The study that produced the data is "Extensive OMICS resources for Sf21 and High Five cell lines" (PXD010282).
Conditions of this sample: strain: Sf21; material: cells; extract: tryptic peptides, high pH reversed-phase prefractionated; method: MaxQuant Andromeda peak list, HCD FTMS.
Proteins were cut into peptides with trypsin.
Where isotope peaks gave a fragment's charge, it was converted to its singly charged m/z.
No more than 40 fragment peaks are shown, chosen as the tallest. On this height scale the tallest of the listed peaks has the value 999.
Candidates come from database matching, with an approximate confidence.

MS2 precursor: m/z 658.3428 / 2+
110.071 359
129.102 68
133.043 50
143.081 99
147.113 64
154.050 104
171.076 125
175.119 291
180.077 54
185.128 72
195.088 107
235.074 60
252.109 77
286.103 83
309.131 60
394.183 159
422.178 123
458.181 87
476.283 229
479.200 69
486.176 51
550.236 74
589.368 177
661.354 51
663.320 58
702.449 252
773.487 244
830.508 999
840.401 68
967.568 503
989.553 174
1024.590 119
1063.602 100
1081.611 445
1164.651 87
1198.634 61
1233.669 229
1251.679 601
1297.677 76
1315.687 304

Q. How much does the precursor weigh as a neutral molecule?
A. Using (m/z − 1.00728) × 2, the mass is 1314.671 Da.

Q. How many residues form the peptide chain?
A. 13 residues.

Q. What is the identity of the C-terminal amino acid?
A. R, arginine.

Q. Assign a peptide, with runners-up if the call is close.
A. SM(ox)GGHGALISTLR [0.99]

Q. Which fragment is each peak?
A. y1 (175.12) | y4 (476.28) | y5 (589.37) | y6 (702.45) | y7 (773.49) | y8 (830.51) | y9 (967.57) | y10 (1024.59) | y11 (1081.61) | b2 (235.07) | b5 (486.18) | b9 (840.40) | y11-H2O (1063.60) | y12-CH4SO (1164.65) | b2-CH4SO (171.08) | b5-CH4SO (422.18) | b6-CH4SO (479.20) | b7-CH4SO (550.24) | b8-CH4SO (663.32) | a5 (458.18) | internal-AL (185.13) | internal-GH (195.09) | internal-GGH (252.11) | internal-GGHG (309.13) | imm. H (110.07)

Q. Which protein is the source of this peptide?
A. S-formylglutathione hydrolase (SFRICE_026183, A0A2H1WY20, Spodoptera frugiperda), residues 188 to 200; number of other genes with the same peptide: 1.

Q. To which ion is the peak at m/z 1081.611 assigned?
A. That's y11 at m/z 1081.611, in other words the last 11 residues (GGHGALISTLR), charge 1+.